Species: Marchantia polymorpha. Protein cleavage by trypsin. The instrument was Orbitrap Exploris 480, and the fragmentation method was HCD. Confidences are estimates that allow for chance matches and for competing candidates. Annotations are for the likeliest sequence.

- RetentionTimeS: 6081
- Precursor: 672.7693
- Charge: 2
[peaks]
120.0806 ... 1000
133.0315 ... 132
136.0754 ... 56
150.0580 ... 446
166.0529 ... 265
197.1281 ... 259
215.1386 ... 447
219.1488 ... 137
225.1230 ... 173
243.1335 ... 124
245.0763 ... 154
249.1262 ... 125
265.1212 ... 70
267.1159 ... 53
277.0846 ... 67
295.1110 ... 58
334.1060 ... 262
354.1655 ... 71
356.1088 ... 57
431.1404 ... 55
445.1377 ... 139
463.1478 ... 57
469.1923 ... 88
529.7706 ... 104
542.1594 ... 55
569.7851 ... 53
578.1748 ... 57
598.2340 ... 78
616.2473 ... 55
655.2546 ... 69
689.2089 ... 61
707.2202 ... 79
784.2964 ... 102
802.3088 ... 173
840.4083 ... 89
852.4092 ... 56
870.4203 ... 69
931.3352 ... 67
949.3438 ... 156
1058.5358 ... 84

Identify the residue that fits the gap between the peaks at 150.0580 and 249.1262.
Gap 99.0682: valine (V), residue mass 99.0684.

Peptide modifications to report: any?
Yes. Modification(s): oxidation on M8.

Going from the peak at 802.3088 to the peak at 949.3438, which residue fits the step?
They sit 147.0350 apart, and that matches methionine (M) with oxidation (residue mass 147.0354).

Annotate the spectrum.
immonium F 120.0806; y1 150.0580; a2 215.1386; b2-H2O 225.1230; b2 243.1335; internal ED 245.0763; y2 249.1262; internal M(ox)F-CO 267.1159; internal EM(ox) 277.0846; internal M(ox)F 295.1110; internal GEM(ox) 334.1060; b3-H2O 354.1655; internal EDEG 431.1404; internal EGEM(ox) 463.1478; b4-H2O 469.1923; b5-H2O 598.2340; b5 616.2473; b6-H2O 655.2546; b7-H2O 784.2964; b7 802.3088; b8-H2O 931.3352; b8 949.3438

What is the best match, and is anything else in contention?
ELEDEGEM(ox)FVM, almost certain, 99%

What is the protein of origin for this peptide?
Uncharacterized protein (AXG93_773s1860, A0A176WCI0), residues 38 to 48.